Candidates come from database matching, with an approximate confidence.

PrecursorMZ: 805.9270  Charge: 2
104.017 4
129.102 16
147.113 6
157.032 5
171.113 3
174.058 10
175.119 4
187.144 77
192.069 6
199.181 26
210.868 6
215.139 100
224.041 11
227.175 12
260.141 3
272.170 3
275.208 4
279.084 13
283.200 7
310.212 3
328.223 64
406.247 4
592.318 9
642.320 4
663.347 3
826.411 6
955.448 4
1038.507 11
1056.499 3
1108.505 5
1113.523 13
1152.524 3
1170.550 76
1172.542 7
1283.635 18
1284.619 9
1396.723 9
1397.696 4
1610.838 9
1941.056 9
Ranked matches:
  TILIGGTEYAGEMKK (confidence 99%)
Modifications: none; Chemical formula: C71H119N17O23S; Calculated monoisotopic mass: 1609.8385 Da; Mass error: +0.6 ppm; Intensity explained: 82%; Source protein: Phosphoenolpyruvate carboxykinase (ATP) (pckA, P54418); Species: Bacillus subtilis; Precursor neutral mass: 1609.839 Da; Order taken from the database: T1-I2, G11-E12
Peak assignments: 147.11 y1 | 275.21 y2 | 406.25 y3 | 592.32 y5 | 663.35 y6 | 826.41 y7 | 955.45 y8 | 1056.50 y9 | 1113.52 y10 | 1170.55 y11 | 1283.64 y12 | 642.32 y12²⁺ | 1396.72 y13 | 215.14 b2 | 328.22 b3 | 129.10 y1-H2O | 1038.51 y9-H2O | 1152.52 y11-H2O | 310.21 b3-H2O | 187.14 a2 | 1610.84 parent | 171.11 int. IG | 199.18 int. IL-CO | 227.18 int. IL | 260.14 int. MK

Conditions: The sample was prepared from Bacillus subtilis subsp. subtilis str. 168. Experimental condition: strain: 168. Digested with trypsin. The data come from Q Exactive.